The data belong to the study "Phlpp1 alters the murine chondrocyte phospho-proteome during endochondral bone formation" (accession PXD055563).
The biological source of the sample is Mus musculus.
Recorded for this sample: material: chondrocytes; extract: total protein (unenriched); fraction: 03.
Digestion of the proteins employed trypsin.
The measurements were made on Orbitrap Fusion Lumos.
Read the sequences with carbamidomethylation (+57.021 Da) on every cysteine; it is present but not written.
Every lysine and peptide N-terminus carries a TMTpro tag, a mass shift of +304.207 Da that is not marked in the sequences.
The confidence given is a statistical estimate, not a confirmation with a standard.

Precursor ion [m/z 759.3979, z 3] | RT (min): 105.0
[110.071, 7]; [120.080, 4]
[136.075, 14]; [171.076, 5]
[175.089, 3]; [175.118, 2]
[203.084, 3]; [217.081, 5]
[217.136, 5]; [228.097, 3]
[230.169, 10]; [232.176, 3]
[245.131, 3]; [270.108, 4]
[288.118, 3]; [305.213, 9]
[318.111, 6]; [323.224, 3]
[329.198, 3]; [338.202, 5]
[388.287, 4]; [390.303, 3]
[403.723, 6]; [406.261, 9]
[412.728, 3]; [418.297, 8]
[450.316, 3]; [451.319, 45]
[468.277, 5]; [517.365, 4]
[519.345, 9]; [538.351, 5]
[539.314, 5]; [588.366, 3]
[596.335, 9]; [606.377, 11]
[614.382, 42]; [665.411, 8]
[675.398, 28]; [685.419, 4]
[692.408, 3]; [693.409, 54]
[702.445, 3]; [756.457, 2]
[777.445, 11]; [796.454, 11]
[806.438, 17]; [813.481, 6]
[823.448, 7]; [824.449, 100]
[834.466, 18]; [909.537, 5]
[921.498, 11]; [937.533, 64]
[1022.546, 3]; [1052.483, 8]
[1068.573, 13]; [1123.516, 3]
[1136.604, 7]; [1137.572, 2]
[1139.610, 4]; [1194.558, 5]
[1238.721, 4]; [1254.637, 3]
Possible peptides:
1. TLSSMIMADTSGYYK (99%)
Mods: only the fixed ones
Calculated mass: 2275.1725 Da
Precursor error: -0.3 ppm
Explained intensity: 78%
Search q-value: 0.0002
Species: Mus musculus
Residues the ladder does not order: none
Labelled peaks:
- 136.075: imm(Y)
- 175.089: int(MA-CO)
- 203.084: int(MA)
- 217.081: int(DT)
- 217.136: int(MI-CO)
- 245.131: int(MI)
- 270.108: int(ADT-H2O)
- 288.118: int(ADT)
- 305.213: whole tag
- 318.111: int(MAD)
- 406.261: b1
- 451.319: y1
- 519.345: b2
- 588.366: b3-H2O
- 606.377: b3
- 614.382: y2
- 665.411: a4
- 675.398: b4-H2O
- 693.409: b4
- 777.445: y3
- 796.454: a5
- 806.438: b5-H2O
- 824.449: b5
- 834.466: y4
- 909.537: a6
- 921.498: y5
- 937.533: b6
- 1022.546: y6
- 1068.573: b7
- 1137.572: y7
- 1139.610: b8
- 1254.637: b9
Likely interfering peptide: YAGPEDDAAITLAFSK [z=3] - y2 538.351, b2 539.314, b3 596.335, y3 685.419, y4 756.457, b7 1052.483, b8 1123.516, b9 1194.558